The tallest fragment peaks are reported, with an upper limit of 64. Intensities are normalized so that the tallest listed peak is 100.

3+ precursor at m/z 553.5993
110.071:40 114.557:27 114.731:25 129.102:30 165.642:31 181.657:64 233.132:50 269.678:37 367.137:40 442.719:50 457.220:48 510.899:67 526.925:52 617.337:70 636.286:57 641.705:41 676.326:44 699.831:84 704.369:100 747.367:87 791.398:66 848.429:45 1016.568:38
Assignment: M(+15.99)IKDAEAHAEEDRK
Match probability: 90%
PTMs: oxidation on M1; Chemical formula: C67H111N21O26S; Theoretical neutral mass: 1657.7730 Da; Species: Mycobacterium tuberculosis; Measured neutral mass: 1657.776 Da; Stretches of unproven order: M1-I2, K3-A7, E10-K14
Peaks accounted for: y6 (747.367), y12²⁺ (699.831), y7²⁺ (442.719), a2 (233.132), b8-CH4SO (848.429), y5 (676.326), immonium H (110.071), y1-H2O (129.102)

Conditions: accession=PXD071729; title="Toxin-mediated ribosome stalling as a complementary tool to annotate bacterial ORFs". Sample origin: Mycobacterium tuberculosis H37Rv. Proteins were cut into peptides with trypsin. Mass spectrometer used: Orbitrap Eclipse.